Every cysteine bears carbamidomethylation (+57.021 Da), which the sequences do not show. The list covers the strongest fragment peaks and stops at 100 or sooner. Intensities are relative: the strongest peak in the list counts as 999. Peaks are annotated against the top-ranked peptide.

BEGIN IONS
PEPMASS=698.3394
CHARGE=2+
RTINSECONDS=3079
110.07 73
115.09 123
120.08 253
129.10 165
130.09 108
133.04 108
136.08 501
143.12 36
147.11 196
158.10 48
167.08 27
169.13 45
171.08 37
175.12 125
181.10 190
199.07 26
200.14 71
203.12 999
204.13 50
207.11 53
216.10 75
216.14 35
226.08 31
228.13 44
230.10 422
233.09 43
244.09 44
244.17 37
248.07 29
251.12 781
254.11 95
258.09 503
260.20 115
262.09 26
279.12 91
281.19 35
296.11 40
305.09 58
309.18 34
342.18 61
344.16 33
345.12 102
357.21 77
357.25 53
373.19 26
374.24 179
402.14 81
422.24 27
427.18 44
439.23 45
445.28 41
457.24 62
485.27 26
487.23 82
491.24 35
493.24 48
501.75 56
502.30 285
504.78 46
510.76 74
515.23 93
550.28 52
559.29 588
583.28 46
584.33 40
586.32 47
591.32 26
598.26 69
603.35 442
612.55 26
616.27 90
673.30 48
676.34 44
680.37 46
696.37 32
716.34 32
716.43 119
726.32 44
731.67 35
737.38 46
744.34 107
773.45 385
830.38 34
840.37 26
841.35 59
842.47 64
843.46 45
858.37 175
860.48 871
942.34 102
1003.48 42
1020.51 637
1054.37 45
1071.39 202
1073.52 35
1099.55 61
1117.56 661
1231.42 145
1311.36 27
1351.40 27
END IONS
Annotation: 120.08 [imm(F)] | 129.10 [y1-H2O] | 130.09 [y1-NH3] | 133.04 [imm(C(cam))] | 147.11 [y1] | 200.14 [internal-NI-CO] | 228.13 [internal-NI] | 230.10 [internal-PC-CO] | 248.07 [internal-CS] | 251.12 [a2] | 258.09 [internal-PC] | 260.20 [y2] | 279.12 [b2] | 305.09 [internal-CSG] | 344.16 [internal-TGAN] | 345.12 [internal-PCS] | 357.21 [y3-NH3] | 374.24 [y3] | 402.14 [internal-PCSG] | 445.28 [y4] | 485.27 [y5-NH3] | 501.75 [y10-H2O(2+)] | 502.30 [y5] | 510.76 [y10(2+)] | 515.23 [internal-PCSGL] | 550.28 [y11-H2O(2+)] | 559.29 [y11(2+)] | 586.32 [y6-NH3] | 603.35 [y6] | 616.27 [internal-PCSGLT] | 716.43 [y7] | 773.45 [y8] | 842.47 [y9-H2O] | 843.46 [y9-NH3] | 860.48 [y9] | 1020.51 [y10] | 1099.55 [y11-H2O] | 1117.56 [y11]
Putative peptide: FMPCSGLTGANIK, probability 0.50; else FMPCSGLTGANLK, probability 0.50
Precursor neutral mass: 1394.664 Da

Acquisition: Organism: Homo sapiens. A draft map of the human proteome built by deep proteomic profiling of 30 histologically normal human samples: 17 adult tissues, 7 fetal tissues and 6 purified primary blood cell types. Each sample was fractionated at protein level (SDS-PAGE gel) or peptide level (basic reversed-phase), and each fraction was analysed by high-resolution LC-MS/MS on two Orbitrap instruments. Recorded for this sample: clinical group: histologically normal; time: adult; material: urinary bladder; extract: basic reversed-phase peptide fractionation; method: basic reversed-phase fractionation, LTQ Orbitrap Elite; fraction: 23. MS/MS fragmentation: HCD.